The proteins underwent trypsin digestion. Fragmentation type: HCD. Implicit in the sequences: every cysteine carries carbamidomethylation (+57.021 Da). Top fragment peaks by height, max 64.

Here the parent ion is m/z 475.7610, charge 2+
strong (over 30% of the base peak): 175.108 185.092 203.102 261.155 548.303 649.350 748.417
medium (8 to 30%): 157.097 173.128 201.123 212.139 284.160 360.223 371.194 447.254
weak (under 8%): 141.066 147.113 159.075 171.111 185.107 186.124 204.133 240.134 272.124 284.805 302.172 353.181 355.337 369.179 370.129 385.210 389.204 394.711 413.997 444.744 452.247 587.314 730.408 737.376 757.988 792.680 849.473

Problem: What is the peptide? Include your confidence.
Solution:
1. TTVTTSVGGK (99%)

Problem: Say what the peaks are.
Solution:
649.35,y(7)
748.42,y(8)
175.11,a(2)
261.16,y(3)
203.10,b(2)
185.09,b(2)-H2O
548.30,y(6)
447.25,y(5)
157.10,int(VG)
173.13,int(TV-CO)
284.16,b(3)-H2O
360.22,y(4)
201.12,int(TV)
204.13,y(2)
849.47,y(9)
186.12,y(2)-H2O
389.20,int(VTTS)
730.41,y(8)-H2O
147.11,y(1)
302.17,b(3)
385.21,b(4)-H2O